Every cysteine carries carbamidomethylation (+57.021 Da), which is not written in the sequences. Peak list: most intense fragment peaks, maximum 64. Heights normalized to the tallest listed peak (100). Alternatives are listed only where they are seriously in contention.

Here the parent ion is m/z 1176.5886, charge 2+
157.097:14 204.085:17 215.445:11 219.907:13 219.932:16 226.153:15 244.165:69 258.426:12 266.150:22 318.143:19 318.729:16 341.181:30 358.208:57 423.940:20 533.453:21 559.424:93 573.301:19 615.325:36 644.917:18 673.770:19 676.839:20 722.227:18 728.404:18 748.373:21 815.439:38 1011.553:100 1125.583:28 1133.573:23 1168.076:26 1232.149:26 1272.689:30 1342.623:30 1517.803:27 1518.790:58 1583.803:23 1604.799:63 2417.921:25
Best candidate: SPVGPYFSSGTFNPVSLWANPK
Certainty: almost certain
PTMs: none
Molecular formula: C111H158N26O31
Mass error: +1.7 ppm
Matched intensity: 55%
Backbone bonds with an ion: 11 of 21
Residues whose order the peaks leave open: S1-G4, P5-F7, S9-T11, P14-V15, W18-A19, P21-K22
Annotation:
- y2, 244.165
- y3, 358.208
- y5, 615.325
- y6, 728.404
- y7, 815.439
- y9, 1011.553
- y10, 1125.583
- y11, 1272.689
- y14, 1517.803
- y15, 1604.799
- b4, 341.181
- b7, 748.373
- y2-H2O, 226.153
- b3-H2O, 266.150
- a2, 157.097
- parent-NH3^2+, 1168.076
- internal GPY, 318.143

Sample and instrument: Organism(s): Homo sapiens. Sample details: strain: NB4; material: cells; medium: RPMI-1640; method: label-free nanoLC-MS/MS, Q Exactive, Top10 HCD. Fragmentation was carried out by HCD.